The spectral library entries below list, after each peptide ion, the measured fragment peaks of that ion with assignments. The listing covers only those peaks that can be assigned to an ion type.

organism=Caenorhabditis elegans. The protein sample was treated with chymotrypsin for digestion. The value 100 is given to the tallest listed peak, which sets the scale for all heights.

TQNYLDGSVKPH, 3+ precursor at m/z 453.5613
• mz 253.13 intensity 100 [y2]
• mz 250.12 intensity 69 [internal NY-CO]
• mz 739.38 intensity 42 [y7]
• mz 235.12 intensity 42 [y2-H2O]
• mz 136.08 intensity 40 [imm Y]
• mz 230.11 intensity 38 [b2]
• mz 624.35 intensity 38 [y6]
• mz 156.08 intensity 34 [y1]
• mz 381.23 intensity 27 [y3]
• mz 278.11 intensity 17 [internal NY]
• mz 344.16 intensity 16 [b3]
• mz 480.29 intensity 15 [y4]
• mz 567.33 intensity 15 [y5]
• mz 260.09 intensity 14 [internal DGS]
• mz 721.36 intensity 12 [y7-H2O]
• mz 852.46 intensity 11 [y8]
• mz 391.20 intensity 10 [internal NYL]
• mz 507.22 intensity 10 [b4]
• mz 606.34 intensity 9 [y6-H2O]
• mz 359.16 intensity 9 [internal DGSV]
• mz 242.08 intensity 9 [internal DGS-H2O]
• mz 228.17 intensity 8 [internal VK]
• mz 479.23 intensity 6 [a4]
• mz 212.10 intensity 6 [b2-H2O]
• mz 834.45 intensity 5 [y8-H2O]
Match probability: 99%

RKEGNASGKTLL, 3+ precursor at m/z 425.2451
• mz 471.27 intensity 100 [b4]
• mz 628.35 intensity 77 [a6]
• mz 568.29 intensity 56 [b5-NH3]
• mz 800.40 intensity 55 [b8]
• mz 1029.54 intensity 52 [b10]
• mz 1011.53 intensity 44 [b10-H2O]
• mz 585.31 intensity 42 [b5]
• mz 928.50 intensity 38 [b9]
• mz 132.10 intensity 34 [y1]
• mz 374.20 intensity 32 [internal SGKT]
• mz 656.35 intensity 31 [b6]
• mz 531.35 intensity 23 [y5]
• mz 396.24 intensity 22 [b3-H2O]
• mz 414.25 intensity 20 [b3]
• mz 273.16 intensity 19 [internal SGK]
• mz 618.38 intensity 18 [y6]
Match probability: 99%